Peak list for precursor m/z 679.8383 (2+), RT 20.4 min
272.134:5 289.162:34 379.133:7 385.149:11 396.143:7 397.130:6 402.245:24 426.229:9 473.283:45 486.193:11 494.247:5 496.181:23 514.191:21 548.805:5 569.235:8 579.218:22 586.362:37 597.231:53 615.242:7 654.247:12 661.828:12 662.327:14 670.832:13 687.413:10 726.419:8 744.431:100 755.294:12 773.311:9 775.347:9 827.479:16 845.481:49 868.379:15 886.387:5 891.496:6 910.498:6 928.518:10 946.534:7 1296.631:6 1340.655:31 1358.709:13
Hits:
1. [-17.0265]-QDWTTGTLALGGR (confident)
Modifications: cyclisation to pyroglutamate on the N-terminus
Precursor mass error: -0.4 ppm
Neutral mass: 1357.662 Da
Fragment assignments:
744.431,y(8)
597.231,b(5)-H2O
845.481,y(9)
473.283,y(5)
586.362,y(6)
289.162,y(3)
402.245,y(4)
496.181,b(4)-H2O
514.191,b(4)
827.479,y(9)-H2O
868.379,b(8)-H2O
670.832,precursor-H2O++
755.294,b(7)-H2O
654.247,b(6)-H2O
486.193,a(4)
385.149,a(3)
687.413,y(7)
928.518,y(10)-H2O
773.311,b(7)
726.419,y(8)-H2O
946.534,y(10)
615.242,b(5)
272.134,y(3)-NH3
886.387,b(8)

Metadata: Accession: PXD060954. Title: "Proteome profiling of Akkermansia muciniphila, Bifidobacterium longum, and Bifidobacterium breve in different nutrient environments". Species: Akkermansia muciniphila ATCC BAA-835. The proteins were cleaved with trypsin. Mass spectrometer: timsTOF Pro.